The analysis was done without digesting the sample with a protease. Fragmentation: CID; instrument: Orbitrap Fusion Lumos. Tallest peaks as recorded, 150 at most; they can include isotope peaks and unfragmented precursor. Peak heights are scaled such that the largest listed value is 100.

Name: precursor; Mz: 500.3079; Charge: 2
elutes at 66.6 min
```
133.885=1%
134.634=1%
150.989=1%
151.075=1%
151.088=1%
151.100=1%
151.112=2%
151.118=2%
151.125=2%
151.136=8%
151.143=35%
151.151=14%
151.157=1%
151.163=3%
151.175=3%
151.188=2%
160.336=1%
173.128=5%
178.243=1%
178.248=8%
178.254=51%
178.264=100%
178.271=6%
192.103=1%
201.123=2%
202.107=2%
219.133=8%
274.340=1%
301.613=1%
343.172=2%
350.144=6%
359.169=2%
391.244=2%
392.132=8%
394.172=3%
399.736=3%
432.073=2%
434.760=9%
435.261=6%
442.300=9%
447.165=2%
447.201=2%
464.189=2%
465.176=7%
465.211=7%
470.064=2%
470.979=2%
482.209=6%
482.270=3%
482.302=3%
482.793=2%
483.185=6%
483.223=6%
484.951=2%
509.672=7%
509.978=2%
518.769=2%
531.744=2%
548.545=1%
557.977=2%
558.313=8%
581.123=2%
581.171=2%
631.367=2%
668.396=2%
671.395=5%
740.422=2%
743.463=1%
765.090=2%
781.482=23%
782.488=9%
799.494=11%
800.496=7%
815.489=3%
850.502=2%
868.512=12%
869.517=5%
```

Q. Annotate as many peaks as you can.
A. 219.13 -> y2 +SI, 558.31 -> y5 +PEI, 671.40 -> y6 +I, 799.49 -> y7 +K, 201.12 -> b2 +SL, 442.30 -> b4 +KI, 668.40 -> b6 +PE, 781.48 -> b7 +I, 391.24 -> b7++, 868.51 -> b8 +S, 434.76 -> b8++, 850.50 -> b8-H2O, 173.13 -> a2, 435.26 -> b8++ 13C, 782.49 -> b7 13C, 800.50 -> y7 13C, 869.52 -> b8 13C

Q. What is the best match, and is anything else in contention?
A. SLKIPEISI
P(correct): 99%